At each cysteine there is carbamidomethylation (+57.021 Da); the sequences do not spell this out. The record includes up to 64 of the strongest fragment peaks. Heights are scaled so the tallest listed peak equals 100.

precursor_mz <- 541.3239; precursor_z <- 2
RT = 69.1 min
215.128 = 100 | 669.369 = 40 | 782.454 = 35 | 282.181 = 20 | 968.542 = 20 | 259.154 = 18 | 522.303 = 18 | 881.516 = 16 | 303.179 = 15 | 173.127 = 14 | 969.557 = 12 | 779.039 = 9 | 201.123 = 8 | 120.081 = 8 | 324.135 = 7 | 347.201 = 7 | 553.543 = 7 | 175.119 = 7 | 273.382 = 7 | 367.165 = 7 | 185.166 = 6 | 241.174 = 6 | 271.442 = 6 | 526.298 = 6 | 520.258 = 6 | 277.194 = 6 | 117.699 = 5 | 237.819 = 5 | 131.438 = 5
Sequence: ISVLFSFLR
Estimated confidence: 0.99
Modified residues: none; Theoretical neutral mass: 1080.6332 Da; Error: +0.1 ppm; Matched intensity: 44%; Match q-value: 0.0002; Source protein: Probable ATP-dependent RNA helicase DDX10 (Ddx10, Q80Y44); Taxon: Mus musculus
Peak annotations:
  120.08 F immonium
  173.13 a2
  175.12 y1
  201.12 b2
  282.18 b3-H2O
  522.30 y4
  669.37 y5
  782.45 y6
  881.52 y7
  968.54 y8

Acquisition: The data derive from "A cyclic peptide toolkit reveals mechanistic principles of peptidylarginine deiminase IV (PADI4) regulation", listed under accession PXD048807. Taxonomy: Mus musculus. Experimental condition: strain: E14 mouse embryonic stem cells; material: cell lysate; genotype: stable expression of human PADI4; extract: cyclic peptide pull-down. Protease for the digest: trypsin. Acquisition details: instrument Q Exactive, fragmentation HCD.